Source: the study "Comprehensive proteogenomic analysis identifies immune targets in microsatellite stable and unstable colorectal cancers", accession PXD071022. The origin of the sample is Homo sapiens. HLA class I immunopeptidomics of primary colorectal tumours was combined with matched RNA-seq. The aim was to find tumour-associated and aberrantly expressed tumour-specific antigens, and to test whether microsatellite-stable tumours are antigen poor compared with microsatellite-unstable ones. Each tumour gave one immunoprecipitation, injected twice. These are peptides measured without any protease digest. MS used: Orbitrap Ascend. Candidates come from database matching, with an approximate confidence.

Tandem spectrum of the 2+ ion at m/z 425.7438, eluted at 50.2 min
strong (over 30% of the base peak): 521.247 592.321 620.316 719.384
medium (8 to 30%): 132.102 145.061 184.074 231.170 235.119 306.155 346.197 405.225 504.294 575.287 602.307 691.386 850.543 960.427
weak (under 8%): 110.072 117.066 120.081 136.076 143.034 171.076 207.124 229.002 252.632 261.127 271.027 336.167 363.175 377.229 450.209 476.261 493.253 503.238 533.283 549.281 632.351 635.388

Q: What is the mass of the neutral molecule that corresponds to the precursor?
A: Using (m/z − 1.00728) × 2, the mass is 849.473 Da.

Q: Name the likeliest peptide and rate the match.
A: SGAPHAVVL
Confidence: firm, 99%

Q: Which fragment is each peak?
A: 110.072 (immonium H), 117.066 (a2), 132.102 (y1), 145.061 (b2), 207.124 (int. PH-CO), 231.170 (y2), 235.119 (int. PH), 261.127 (b6²⁺), 306.155 (int. APH), 363.175 (int. GAPH), 405.225 (int. PHAV), 450.209 (b5), 493.253 (a6), 503.238 (b6-H2O), 504.294 (int. PHAVV), 521.247 (b6), 592.321 (a7), 602.307 (b7-H2O), 620.316 (b7), 635.388 (y6), 691.386 (a8), 719.384 (b8)

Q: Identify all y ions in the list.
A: y1, y2 and y6.